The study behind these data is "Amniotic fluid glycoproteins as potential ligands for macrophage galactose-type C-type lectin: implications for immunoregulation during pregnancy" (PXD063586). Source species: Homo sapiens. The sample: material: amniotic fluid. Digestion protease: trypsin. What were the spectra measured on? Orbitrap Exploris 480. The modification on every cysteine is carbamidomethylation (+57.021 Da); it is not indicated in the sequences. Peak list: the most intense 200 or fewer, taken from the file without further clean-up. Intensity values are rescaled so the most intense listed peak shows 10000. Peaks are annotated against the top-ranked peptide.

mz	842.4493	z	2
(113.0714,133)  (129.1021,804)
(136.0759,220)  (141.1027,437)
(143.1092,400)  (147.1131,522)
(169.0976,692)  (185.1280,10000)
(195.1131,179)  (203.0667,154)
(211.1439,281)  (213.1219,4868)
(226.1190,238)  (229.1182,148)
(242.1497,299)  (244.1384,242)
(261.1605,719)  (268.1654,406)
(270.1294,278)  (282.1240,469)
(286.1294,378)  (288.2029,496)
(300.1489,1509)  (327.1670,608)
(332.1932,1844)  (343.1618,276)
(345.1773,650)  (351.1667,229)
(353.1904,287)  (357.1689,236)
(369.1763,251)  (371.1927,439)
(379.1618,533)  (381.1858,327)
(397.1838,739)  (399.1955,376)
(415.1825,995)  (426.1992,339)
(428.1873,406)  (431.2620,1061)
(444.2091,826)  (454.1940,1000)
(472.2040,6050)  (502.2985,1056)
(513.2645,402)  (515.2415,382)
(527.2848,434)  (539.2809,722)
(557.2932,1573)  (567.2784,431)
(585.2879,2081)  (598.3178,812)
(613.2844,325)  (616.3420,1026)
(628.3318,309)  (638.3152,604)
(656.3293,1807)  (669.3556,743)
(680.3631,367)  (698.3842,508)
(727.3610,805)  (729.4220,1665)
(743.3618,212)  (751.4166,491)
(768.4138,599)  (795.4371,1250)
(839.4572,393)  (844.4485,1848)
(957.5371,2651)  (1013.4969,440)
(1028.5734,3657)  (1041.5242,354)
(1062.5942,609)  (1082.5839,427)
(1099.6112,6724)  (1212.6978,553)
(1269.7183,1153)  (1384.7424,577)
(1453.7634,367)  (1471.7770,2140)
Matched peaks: 185.1280: a2; 1099.6112: y11; 472.2040: b5; 213.1219: b2; 1028.5734: y10; 957.5371: y9; 1471.7770: y15; 585.2879: b6; 844.4485: y8; 332.1932: y3; 656.3293: b7; 729.4220: y7; 557.2932: a6; 1269.7183: y13; 431.2620: y4; 502.2985: y5; 616.3420: y6; 454.1940: b5-H2O; 415.1825: b4; 444.2091: a5; 727.3610: b8; 129.1021: y1-H2O; 638.3152: b7-H2O; 1384.7424: y14; 1212.6978: y12; 147.1131: y1; 371.1927: int. AALD; 567.2784: b6-H2O; 1082.5839: y11-NH3; 1453.7634: y15-H2O; 628.3318: a7; 242.1497: int. GIA; 343.1618: int. DLN; 195.1131: b2-H2O; 203.0667: int. SD; 229.1182: int. LD
Putative IDs: {"[Delta:H(2)C(2)]-SVSDGIAALDLNAVANK": "favoured, 75%"}